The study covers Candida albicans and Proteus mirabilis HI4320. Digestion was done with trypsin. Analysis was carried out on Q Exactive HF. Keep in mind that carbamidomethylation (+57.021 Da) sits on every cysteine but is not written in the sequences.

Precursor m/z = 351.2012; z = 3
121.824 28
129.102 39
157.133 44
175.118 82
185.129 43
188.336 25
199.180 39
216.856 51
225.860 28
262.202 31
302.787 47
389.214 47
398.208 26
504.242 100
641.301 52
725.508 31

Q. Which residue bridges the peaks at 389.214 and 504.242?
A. Observed 115.028, residue mass 115.027, matched to aspartate (D).

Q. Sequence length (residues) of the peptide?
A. 9 amino acid residues.

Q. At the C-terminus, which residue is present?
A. It is arginine (R).

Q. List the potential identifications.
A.
* IALLHDVDR | 99%

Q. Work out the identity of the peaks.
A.
m/z 175.12: y1 +R
m/z 389.21: y3 +VD
m/z 504.24: y4 +D
m/z 641.30: y5 +H
m/z 185.13: b2 +IA
m/z 157.13: a2

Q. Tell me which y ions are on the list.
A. y1, y3, y4 and y5.

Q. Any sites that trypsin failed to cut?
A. There are none.

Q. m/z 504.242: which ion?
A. m/z 504.242, ion y4, the last 4 residues (DVDR), charge 1+.